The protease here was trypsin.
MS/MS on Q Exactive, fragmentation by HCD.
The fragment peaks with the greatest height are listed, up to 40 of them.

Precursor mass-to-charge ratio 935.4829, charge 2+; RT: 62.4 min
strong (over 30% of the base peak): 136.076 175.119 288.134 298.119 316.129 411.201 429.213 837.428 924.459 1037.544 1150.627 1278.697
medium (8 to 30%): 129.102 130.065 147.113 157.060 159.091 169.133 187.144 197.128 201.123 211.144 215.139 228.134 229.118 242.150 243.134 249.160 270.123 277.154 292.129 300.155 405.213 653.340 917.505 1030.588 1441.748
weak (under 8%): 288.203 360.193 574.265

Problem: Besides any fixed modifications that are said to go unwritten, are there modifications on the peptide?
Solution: Modifications to report: none.

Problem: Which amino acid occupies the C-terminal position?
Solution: Residue: arginine (R).

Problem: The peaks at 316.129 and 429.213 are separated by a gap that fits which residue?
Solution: A gap of 113.084 fits leucine or isoleucine (L/I), residue mass 113.084.

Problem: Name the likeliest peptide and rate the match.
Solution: EWLYQLLSPSMFVTR [very strong, 99%]

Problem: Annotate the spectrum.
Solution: 924.459 -> y8 | 1037.544 -> y9 | 316.129 -> b2 | 136.076 -> Y immonium | 837.428 -> y7 | 1150.627 -> y10 | 298.119 -> b2-H2O | 175.119 -> y1 | 411.201 -> b3-H2O | 288.134 -> a2 | 429.213 -> b3 | 1278.697 -> y11 | 1441.748 -> y12 | 292.129 -> internal YQ | 159.091 -> W immonium | 201.123 -> internal LS | 405.213 -> internal LYQ | 249.160 -> internal LY-CO | 277.154 -> internal LY | 242.150 -> internal QL | 653.340 -> y5 | 574.265 -> b4-H2O

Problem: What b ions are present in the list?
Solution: b2 and b3.

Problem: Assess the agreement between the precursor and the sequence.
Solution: Taking 935.4820 as the calculated m/z, the error equals +0.9 ppm.

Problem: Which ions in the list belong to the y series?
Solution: y1, y5, y7, y8, y9, y10, y11 and y12.

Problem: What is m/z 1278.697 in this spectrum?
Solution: m/z 1278.697, ion y11, the last 11 residues (QLLSPSMFVTR), charge 1+.